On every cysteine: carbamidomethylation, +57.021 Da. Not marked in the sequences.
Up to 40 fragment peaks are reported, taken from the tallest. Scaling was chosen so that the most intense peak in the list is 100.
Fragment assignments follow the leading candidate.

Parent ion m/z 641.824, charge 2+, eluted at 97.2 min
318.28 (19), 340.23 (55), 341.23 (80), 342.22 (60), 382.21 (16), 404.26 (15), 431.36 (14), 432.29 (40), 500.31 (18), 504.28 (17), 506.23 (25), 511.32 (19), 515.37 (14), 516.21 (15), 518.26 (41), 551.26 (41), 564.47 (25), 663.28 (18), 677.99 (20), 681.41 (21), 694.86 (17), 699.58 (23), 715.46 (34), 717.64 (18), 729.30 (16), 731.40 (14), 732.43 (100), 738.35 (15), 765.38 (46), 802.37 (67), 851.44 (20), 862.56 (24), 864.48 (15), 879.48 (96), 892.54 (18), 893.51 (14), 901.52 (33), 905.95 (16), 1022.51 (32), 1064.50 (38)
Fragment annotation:
318.28,y3
431.36,y4
518.26,y5
732.43,y7
879.48,y8
504.28,y9++
1064.50,y10
404.26,b4
551.26,b5
765.38,b7
500.31,y5-H2O
Best match: AFGQFVN[Deamidated]SLNGK
Confidence in the match: 0.95
Molecular formula: C58H87N15O18
Intensity explained: 36%
Bond coverage: 7 of 11
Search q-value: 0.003

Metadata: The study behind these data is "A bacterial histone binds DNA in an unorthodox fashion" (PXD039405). Recorded for this sample: organism: Bdellovibrio bacteriovorus; material: cells; extract: sucrose gradient top fraction (soluble cytosolic proteins); method: LTQ Orbitrap Velos, CID, 120 min stepped gradient. Protease: trypsin. Peptides were fragmented with CID. Fragments were measured at unit resolution, so match them within 0.5 m/z.